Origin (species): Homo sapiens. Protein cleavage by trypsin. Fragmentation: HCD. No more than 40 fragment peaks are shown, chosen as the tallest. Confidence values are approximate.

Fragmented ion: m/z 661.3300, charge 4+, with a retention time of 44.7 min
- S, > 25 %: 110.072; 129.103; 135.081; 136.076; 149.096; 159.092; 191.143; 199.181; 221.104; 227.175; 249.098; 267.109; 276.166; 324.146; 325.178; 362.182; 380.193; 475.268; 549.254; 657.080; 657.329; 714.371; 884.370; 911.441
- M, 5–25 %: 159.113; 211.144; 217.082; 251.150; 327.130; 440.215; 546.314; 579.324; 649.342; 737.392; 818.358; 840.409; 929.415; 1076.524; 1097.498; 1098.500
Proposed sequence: EHILATGSYDEHILLWDTRNMK [uncertain, 60%]
Peaks accounted for:
  249.098 b2-18
  267.109 b2
  380.193 b3
  199.181 internal IL-28
  362.182 b3-18
  325.178 y5(2+)
  110.072 H immonium
  159.092 W immonium
  227.175 internal IL
  136.076 Y immonium
  129.103 y1-18
  475.268 b4-18
  657.329 prec-17(4+)+i
  657.080 prec-17(4+)
  217.082 internal DT
  649.342 y5
  251.150 internal HI
  546.314 b5-18